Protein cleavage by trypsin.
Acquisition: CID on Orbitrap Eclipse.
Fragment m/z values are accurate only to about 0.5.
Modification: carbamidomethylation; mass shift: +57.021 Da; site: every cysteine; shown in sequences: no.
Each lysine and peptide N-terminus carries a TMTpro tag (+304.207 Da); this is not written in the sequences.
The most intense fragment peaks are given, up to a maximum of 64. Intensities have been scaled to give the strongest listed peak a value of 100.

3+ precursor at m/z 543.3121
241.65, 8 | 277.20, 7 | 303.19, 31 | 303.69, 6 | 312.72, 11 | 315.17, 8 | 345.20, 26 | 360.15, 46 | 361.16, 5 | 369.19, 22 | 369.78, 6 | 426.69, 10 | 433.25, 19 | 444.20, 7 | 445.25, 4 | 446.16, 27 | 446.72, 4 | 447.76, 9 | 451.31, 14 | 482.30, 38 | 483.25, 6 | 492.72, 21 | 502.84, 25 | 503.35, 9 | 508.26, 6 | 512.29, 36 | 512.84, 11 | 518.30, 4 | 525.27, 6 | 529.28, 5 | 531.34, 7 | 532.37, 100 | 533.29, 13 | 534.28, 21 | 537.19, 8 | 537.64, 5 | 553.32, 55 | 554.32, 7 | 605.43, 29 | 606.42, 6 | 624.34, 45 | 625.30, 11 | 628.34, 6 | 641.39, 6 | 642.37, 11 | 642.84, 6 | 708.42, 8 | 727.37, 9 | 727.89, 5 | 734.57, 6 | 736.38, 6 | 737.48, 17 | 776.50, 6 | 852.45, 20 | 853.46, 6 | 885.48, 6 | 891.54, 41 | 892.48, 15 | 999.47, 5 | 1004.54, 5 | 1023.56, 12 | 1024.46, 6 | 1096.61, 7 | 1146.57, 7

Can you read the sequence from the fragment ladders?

Converting the precursor at m/z 543.3121 (3+) to neutral mass gives 1626.914 Da.

y ladder, starting at 19.018 for water plus a proton, read from the C-terminus:
y? 345.20: +326.18 = tentatively Y + Y
y? 482.30: +137.10 = H
y? 553.32: +71.02 = A
y? 624.34: +71.02 = A
y? 737.48: +113.14 = L/I
y? 852.45: +114.97 = D
y? 999.47: +147.02 = F
y? 1096.61: +97.14 = P
From the last y ion up to MH+: 531.31 = maybe A + R, or L/I + N, or Q + V, after taking off the terminal +304.21; order not shown

Reading from the N-terminal end, the b series starts at a proton (1.007):
b1 433.25: +432.24 = Q with the terminal +304.21
b2 532.37: +99.12 = V
b4 776.50: +244.13 = maybe D + E, or F + P, or L/I + M, or M(+15.99) + P; order not shown
b5 891.54: +115.04 = D
b6 1004.54: +113.00 = L/I
b8 1146.57: +142.03 = tentatively A + A

Partial sequence: QVPFDLAAH(326.18 Da). L stands for leucine or isoleucine, which have the same mass.

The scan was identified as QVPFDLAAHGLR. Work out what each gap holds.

326.18: GLR, 326.207 by calculation
Peptide mass: 1626.917 Da (calculated).

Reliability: 99%
Marked peaks:
241.65 y4^2
277.20 y5^2
312.72 y6^2
345.20 y3
369.19 y7^2
426.69 y8^2
433.25 b1
482.30 y4
483.25 y4+i
502.84 b6^2
529.28 b7-18^2
532.37 b2
533.29 b2+i
553.32 y5
554.32 y5+i
624.34 y6
625.30 y6+i
642.37 b9^2
727.37 b11^2
737.48 y7
776.50 b4
852.45 y8
853.46 y8+i
891.54 b5
892.48 b5+i
999.47 y9
1004.54 b6
1096.61 y10
1146.57 b8